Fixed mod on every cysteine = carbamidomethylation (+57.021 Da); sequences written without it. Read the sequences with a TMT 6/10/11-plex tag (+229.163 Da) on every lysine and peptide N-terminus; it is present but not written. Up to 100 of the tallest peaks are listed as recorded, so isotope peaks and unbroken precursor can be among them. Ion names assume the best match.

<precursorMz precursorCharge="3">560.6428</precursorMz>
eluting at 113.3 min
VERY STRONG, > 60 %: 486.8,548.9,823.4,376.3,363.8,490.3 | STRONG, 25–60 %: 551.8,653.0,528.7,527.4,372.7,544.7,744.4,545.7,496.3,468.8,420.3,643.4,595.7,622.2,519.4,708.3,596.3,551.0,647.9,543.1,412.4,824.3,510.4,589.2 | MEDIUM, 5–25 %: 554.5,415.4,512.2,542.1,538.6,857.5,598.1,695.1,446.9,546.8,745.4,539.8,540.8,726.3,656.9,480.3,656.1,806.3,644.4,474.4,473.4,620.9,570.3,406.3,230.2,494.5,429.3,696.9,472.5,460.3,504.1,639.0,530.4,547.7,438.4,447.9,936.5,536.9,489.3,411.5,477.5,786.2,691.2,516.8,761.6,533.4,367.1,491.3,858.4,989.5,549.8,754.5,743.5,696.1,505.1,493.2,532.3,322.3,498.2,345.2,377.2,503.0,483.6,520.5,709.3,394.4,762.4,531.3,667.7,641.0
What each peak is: 376.3 = y1 +K; 490.3 = y2 +N; 708.3 = y3 +W(diox); 823.4 = y4 +D; 412.4 = y4++; 936.5 = y5 +I; 468.8 = y5++; 519.4 = y6++ +T; 367.1 = b1 +H; 480.3 = b2 +L; 643.4 = b3 +Y; 322.3 = b3++; 744.4 = b4 +T; 372.7 = b4++; 857.5 = b5 +I; 429.3 = b5++; 486.8 = b6++ +D; 595.7 = b7++ +W(diox); 653.0 = b8++ +N; 377.2 = y1 isotope; 491.3 = y2 isotope; 644.4 = b3 isotope; 709.3 = y3 isotope; 745.4 = b4 isotope; 824.3 = y4 isotope; 858.4 = b5 isotope
What it could be:
  HLYTIDW(diox)NK (probable, 90%)
Precursor error: -1.1 ppm | Explained intensity: 36% | Bonds covered: 8 of 8 | Source protein: Nebulin (Neb, A0A571BF58) | Position in protein: 2230-2238 | Taxon: Mus musculus | Order not fixed by the main ion series: none

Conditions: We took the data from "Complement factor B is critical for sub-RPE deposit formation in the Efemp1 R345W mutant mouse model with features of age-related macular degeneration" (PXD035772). Source species: Mus musculus. The protease here was trypsin. Which instrument and fragmentation? Orbitrap Fusion Lumos and CID. Fragment masses are of low resolution, good to about 0.5 m/z.